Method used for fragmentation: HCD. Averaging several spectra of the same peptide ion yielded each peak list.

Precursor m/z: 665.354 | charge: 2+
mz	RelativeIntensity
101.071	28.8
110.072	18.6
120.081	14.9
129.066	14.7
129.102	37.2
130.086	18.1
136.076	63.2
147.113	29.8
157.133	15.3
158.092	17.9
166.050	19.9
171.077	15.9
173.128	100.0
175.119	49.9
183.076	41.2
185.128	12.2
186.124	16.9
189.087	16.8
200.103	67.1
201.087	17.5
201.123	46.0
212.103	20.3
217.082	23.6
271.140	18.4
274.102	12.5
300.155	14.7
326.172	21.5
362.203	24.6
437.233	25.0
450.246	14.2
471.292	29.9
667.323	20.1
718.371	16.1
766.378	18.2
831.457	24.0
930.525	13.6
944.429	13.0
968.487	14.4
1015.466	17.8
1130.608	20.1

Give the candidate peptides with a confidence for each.
AQAEVLNLESGAK
Confidence: firm

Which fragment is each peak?
Q immonium 101.07
y1-H2O 129.10
y1-NH3 130.09
y1 147.11
b2-NH3 183.08
b2 200.10
y2-NH3 201.12
b3 271.14
int(ESG) 274.10
int(AEV) 300.16
y4 362.20
y7 718.37
y8 831.46
y9 930.53
y11 1130.61

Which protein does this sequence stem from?
ATP-dependent DNA helicase RecQ (recQ, P15043), residues 2 to 14.

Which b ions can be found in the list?
b2 and b3.